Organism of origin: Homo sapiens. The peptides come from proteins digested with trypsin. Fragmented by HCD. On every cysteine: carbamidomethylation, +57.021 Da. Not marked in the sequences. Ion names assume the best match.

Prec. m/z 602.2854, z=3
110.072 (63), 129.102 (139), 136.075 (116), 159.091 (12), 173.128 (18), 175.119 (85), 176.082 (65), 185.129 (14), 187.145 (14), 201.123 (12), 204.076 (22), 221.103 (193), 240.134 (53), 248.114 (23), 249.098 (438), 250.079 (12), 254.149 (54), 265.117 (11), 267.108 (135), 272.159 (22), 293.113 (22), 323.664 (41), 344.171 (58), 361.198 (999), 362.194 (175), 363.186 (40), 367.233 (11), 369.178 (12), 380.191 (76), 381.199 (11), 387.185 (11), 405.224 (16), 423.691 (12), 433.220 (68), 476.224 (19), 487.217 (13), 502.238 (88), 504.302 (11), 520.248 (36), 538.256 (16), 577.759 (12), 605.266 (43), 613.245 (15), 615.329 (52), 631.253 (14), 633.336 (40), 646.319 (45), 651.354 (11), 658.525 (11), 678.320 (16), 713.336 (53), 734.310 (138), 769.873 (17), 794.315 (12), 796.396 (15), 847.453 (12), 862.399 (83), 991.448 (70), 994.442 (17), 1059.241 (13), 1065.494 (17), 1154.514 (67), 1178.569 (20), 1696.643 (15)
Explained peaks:
175.12	y1
361.20	y2
476.22	y3
605.27	y4
734.31	y5
862.40	y6
991.45	y7
1154.51	y8
577.76	y8++
713.34	y11++
769.87	y12++
267.11	b2
380.19	b3
538.26	b5
344.17	y2-NH3
487.22	y7-H2O++
249.10	b2-H2O
250.08	b2-NH3
433.22	b4-H2O
520.25	b5-H2O
633.34	b6-H2O
796.40	b7-H2O
173.13	internal SI-CO
185.13	internal LA
201.12	internal SI
254.15	internal LAS-H2O
265.12	internal YE-CO
272.16	internal LAS
293.11	internal YE
369.18	internal EKE-H2O
387.19	internal EKE
110.07	imm(H)
136.08	imm(Y)
159.09	imm(W)
Interpretation: Q(deam)HLASIYEKEEDWR (99%)
Mods: deamidation on Q1
Molecular formula: C80H117N21O27
From protein: COP9 signalosome complex subunit 4 (COPS4, Q9BT78)
Location: 108-121
Observed mass: 1803.834 Da